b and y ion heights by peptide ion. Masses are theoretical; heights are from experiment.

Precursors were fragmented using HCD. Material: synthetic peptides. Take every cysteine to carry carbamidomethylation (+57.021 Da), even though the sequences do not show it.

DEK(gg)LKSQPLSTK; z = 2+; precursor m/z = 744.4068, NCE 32
147.113 (29.0%) (y1)
248.160 (38.0%) (y2)
335.193 (79.0%) (y3)
487.215 (87.0%) (b3)
545.329 (100.0%) (y5)
600.299 (41.0%) (b4)
622.372 (54.0%) (y10 2+)
686.893 (35.0%) (y11 2+)
760.420 (65.0%) (y7)
888.515 (93.0%) (y8)
943.484 (65.0%) (b7)
1001.599 (81.0%) (y9)
1153.621 (24.0%) (b9)
1240.653 (17.0%) (b10)

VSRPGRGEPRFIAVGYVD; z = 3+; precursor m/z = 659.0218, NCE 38
134.045 (18.2%) (y1)
187.108 (2.3%) (b2)
233.113 (39.8%) (y2)
327.196 (9.1%) (b6 2+)
343.209 (19.3%) (b3)
355.706 (3.4%) (b7 2+)
420.228 (31.8%) (b8 2+)
497.283 (4.5%) (b5)
546.805 (5.7%) (b10 2+)
676.881 (5.7%) (b12 2+)
710.406 (4.5%) (b7)
712.399 (20.5%) (b13 2+)
761.934 (8.0%) (b14 2+)
790.444 (100.0%) (b15 2+)
816.928 (8.0%) (y15 2+)
839.448 (10.2%) (b8)
871.976 (35.2%) (b16 2+)
1136.610 (9.1%) (y10)

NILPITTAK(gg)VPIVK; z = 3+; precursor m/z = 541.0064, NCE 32
147.113 (25.0%) (y1)
228.134 (72.0%) (b2)
246.181 (25.0%) (y2)
341.218 (22.0%) (b3)
359.265 (3.0%) (y3)
399.266 (4.0%) (y6 2+)
434.784 (5.0%) (y7 2+)
456.318 (100.0%) (y4)
485.308 (6.0%) (y8 2+)
535.832 (13.0%) (y9 2+)
555.386 (27.0%) (y5)
592.374 (6.0%) (y10 2+)
640.900 (97.0%) (y11 2+)
688.419 (5.0%) (b12 2+)
697.443 (58.0%) (y12 2+)
797.524 (28.0%) (y6)
868.561 (32.0%) (y7)
969.609 (40.0%) (y8)
1070.657 (82.0%) (y9)
1183.741 (18.0%) (y10)
1280.794 (3.0%) (y11)

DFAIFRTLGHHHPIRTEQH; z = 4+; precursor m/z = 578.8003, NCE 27
156.077 (14.0%) (y1)
263.103 (19.0%) (b2)
334.140 (11.0%) (b3)
385.532 (5.0%) (y9 3+)
431.218 (2.0%) (y10 3+)
440.735 (4.0%) (y7 2+)
450.225 (1.0%) (y11 3+)
509.265 (9.0%) (y8 2+)
577.794 (7.0%) (y9 2+)
579.806 (2.0%) (b10 2+)
622.659 (23.0%) (y15 3+)
648.336 (2.0%) (b11 2+)
660.354 (31.0%) (y16 3+)
674.835 (4.0%) (y11 2+)
677.022 (3.0%) (b17 3+)
684.033 (100.0%) (y17 3+)
716.865 (2.0%) (b12 2+)
719.708 (11.0%) (b18 3+)
733.056 (2.0%) (y18 3+)
880.464 (8.0%) (y7)
1021.547 (1.0%) (b9)
1158.605 (1.0%) (b10)

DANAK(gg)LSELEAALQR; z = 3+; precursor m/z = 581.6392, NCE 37
175.119 (23.0%) (y1)
187.071 (18.0%) (b2)
301.114 (15.0%) (b3)
303.178 (21.0%) (y2)
372.151 (13.0%) (b4)
416.262 (32.0%) (y3)
487.299 (52.0%) (y4)
558.336 (100.0%) (y5)
614.289 (7.0%) (b5)
687.378 (84.0%) (y6)
727.373 (5.0%) (b6)
800.462 (23.0%) (y7)
814.442 (3.0%) (y14 2+)
929.505 (13.0%) (y8)
943.448 (11.0%) (b8)
1016.537 (28.0%) (y9)
1129.621 (13.0%) (y10)

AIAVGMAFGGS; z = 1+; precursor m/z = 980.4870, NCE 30
185.128 (34.0%) (b2)
220.093 (11.0%) (y3)
256.166 (100.0%) (b3)
355.234 (15.0%) (b4)
367.161 (46.0%) (y4)
412.255 (42.0%) (b5)
438.198 (17.0%) (y5)
543.296 (44.0%) (b6)
614.333 (31.0%) (b7)
626.260 (17.0%) (y7)

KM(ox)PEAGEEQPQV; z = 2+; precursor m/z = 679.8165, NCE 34
246.145 (11.0%) (y2)
276.138 (12.0%) (b2)
343.198 (100.0%) (y3)
380.171 (2.0%) (b7 2+)
444.692 (4.0%) (b8 2+)
471.256 (1.0%) (y4)
502.233 (6.0%) (b4)
508.721 (2.0%) (b9 2+)
557.248 (3.0%) (b10 2+)
573.270 (6.0%) (b5)
630.292 (8.0%) (b6)
759.334 (14.0%) (b7)
888.377 (13.0%) (b8)
1016.435 (38.0%) (b9)
1083.495 (1.0%) (y10)

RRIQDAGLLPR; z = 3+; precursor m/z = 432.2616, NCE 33
157.108 (10.5%) (b2 2+)
175.119 (31.6%) (y1)
272.172 (42.1%) (y2)
277.680 (5.3%) (b4 2+)
335.193 (100.0%) (b5 2+)
385.256 (31.6%) (y3)
399.222 (31.6%) (b7 2+)
426.294 (10.5%) (b3)
455.764 (63.1%) (b8 2+)
512.307 (42.1%) (b9 2+)
555.361 (63.1%) (y5)
569.838 (15.8%) (y10 2+)
626.398 (63.1%) (y6)
741.425 (10.5%) (y7)

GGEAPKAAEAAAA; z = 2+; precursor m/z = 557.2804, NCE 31
115.050 (7.0%) (b2)
161.092 (72.0%) (y2)
232.129 (5.0%) (y3)
244.093 (22.0%) (b3)
315.130 (23.0%) (b4)
341.680 (2.0%) (b8 2+)
400.219 (1.0%) (y9 2+)
406.201 (27.0%) (b9 2+)
412.183 (3.0%) (b5)
441.719 (80.0%) (b10 2+)
477.238 (24.0%) (b11 2+)
512.757 (3.0%) (b12 2+)
611.315 (8.0%) (b7)
682.352 (13.0%) (b8)
799.431 (10.0%) (y9)
811.394 (58.0%) (b9)
870.468 (3.0%) (y10)
882.432 (100.0%) (b10)
953.469 (69.0%) (b11)
1024.506 (2.0%) (b12)

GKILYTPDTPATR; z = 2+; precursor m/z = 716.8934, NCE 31
175.119 (16.0%) (y1)
186.124 (56.0%) (b2)
299.208 (48.0%) (b3)
412.292 (38.0%) (b4)
444.257 (8.0%) (y4)
545.304 (54.0%) (y5)
575.355 (22.0%) (b5)
676.403 (18.0%) (b6)
757.384 (100.0%) (y7)
858.432 (76.0%) (y8)
888.483 (4.0%) (b8)
989.530 (2.0%) (b9)
1021.495 (94.0%) (y9)
1134.579 (64.0%) (y10)
1247.663 (20.0%) (y11)

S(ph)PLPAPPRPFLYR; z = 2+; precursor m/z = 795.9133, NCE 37
175.119 (24.0%) (y1)
338.182 (3.0%) (y2)
378.142 (4.0%) (b3)
523.301 (21.0%) (y8 2+)
558.819 (1.0%) (y9 2+)
598.335 (2.0%) (y4)
607.346 (57.0%) (y10 2+)
663.888 (12.0%) (y11 2+)
695.388 (11.0%) (y5)
712.414 (100.0%) (y12 2+)
948.541 (2.0%) (y7)
1045.594 (5.0%) (y8)
1116.631 (2.0%) (y9)
1213.684 (16.0%) (y10)